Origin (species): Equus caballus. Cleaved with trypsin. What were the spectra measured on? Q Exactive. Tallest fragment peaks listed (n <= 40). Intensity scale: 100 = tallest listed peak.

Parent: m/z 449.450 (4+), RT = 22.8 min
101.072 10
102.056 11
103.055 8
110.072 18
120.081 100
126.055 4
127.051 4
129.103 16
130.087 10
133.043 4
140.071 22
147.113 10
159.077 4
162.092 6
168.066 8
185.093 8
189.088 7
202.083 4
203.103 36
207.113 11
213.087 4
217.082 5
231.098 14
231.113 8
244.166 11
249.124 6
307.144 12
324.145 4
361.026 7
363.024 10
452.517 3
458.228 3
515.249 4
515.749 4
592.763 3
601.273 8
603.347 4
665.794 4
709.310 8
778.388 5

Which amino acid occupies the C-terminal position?
Lysine (K).

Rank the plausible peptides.
* TEFSEGDNHDRTVC[+57.0215]K, 99%

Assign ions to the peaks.
147.113 → y1
307.144 → y2
778.388 → y6
458.228 → y7^2+
515.249 → y8^2+
601.273 → y10^2+
665.794 → y11^2+
709.310 → y12^2+
231.098 → b2
129.103 → y1-H2O
130.087 → y1-NH3
592.763 → y10-NH3^2+
213.087 → b2-H2O
203.103 → a2
189.088 → internal SE-CO
217.082 → internal SE
102.056 → imm E
110.072 → imm H
120.081 → imm F
133.043 → imm C(cam)
515.749 → y8^2+ M+1

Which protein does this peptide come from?
Clusterin (CLU, Q29482), residues 272 to 286.

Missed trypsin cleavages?
Uncut after R11; total 1.